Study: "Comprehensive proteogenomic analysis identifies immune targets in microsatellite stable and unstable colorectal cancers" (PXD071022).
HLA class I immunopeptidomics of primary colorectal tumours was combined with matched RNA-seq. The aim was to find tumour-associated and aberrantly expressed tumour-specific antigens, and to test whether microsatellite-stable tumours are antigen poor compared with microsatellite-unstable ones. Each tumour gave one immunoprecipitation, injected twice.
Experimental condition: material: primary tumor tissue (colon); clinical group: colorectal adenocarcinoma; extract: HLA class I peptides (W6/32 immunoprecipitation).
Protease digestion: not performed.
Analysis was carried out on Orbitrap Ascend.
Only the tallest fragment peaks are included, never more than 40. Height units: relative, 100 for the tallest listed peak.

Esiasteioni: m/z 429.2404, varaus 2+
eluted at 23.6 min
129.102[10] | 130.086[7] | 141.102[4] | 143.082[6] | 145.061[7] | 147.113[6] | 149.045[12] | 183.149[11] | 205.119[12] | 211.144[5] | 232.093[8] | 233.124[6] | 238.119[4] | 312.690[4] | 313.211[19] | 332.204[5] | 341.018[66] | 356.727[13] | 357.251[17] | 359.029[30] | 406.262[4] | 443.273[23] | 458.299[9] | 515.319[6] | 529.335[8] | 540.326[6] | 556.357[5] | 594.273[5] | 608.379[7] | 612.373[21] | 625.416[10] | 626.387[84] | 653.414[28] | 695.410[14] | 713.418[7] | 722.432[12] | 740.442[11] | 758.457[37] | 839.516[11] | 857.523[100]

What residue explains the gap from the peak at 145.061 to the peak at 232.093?
gap=87.032; residue=serine (S); residue mass=87.032

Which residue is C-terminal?
Lysine (K).

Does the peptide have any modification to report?
Modifications to report: none.

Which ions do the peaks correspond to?
y6 (626.387); y3 (357.251); y7-H2O (695.410); y1-H2O (129.102); y4 (458.299); y5 (529.335); b3 (232.093); y1-NH3 (130.086); y6-H2O (608.379); b2 (145.061); y7 (713.418); y1 (147.113)

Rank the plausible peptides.
SGSPATPLK (0.99)

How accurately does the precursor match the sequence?
With a calculated m/z of 429.2400, the error comes to +0.9 ppm.